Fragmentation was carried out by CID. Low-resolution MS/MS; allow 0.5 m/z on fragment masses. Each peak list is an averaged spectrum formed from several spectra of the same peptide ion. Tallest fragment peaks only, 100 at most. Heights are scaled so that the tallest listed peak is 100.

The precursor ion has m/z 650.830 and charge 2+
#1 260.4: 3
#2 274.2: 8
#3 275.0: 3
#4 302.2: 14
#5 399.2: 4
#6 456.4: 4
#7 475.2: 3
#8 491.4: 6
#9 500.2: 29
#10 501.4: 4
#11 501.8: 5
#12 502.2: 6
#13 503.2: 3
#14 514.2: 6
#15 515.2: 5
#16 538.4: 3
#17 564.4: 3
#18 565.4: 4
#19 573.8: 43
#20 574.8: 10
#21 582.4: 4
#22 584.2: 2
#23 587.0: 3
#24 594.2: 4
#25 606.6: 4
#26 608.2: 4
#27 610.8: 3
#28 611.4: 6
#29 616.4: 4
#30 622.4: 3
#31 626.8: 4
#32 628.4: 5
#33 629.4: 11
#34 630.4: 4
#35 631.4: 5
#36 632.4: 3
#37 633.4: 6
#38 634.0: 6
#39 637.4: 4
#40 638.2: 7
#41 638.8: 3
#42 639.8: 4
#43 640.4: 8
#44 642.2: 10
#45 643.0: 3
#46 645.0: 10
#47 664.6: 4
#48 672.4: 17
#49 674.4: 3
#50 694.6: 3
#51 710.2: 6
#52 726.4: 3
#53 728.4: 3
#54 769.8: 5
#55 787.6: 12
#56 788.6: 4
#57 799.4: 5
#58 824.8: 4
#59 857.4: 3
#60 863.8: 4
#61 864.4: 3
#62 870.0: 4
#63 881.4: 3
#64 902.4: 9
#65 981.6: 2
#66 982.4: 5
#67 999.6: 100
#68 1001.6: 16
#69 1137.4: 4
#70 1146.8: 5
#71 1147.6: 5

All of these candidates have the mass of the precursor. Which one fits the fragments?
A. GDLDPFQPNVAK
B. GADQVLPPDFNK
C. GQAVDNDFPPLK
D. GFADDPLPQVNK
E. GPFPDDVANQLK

GPFPDDVANQLK, choice E. b and y ions with a match: 4 for A, 3 for B, 2 for C, 1 for D and 16 for E.

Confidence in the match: near certain, 99%
Interpreted peaks: y9 = 999.6, y10++ = 573.8, y9++ = 500.2, y6 = 672.4, b3 = 302.2, y7 = 787.6, b6 = 629.4, y8 = 902.4, a3 = 274.2, y4 = 502.2, b6-H2O = 611.4, b5 = 514.2, b8 = 799.4, b6 13C = 630.4, b4 = 399.2, y7 13C = 788.6, b7 = 728.4, y2 = 260.4, y9-H2O = 981.6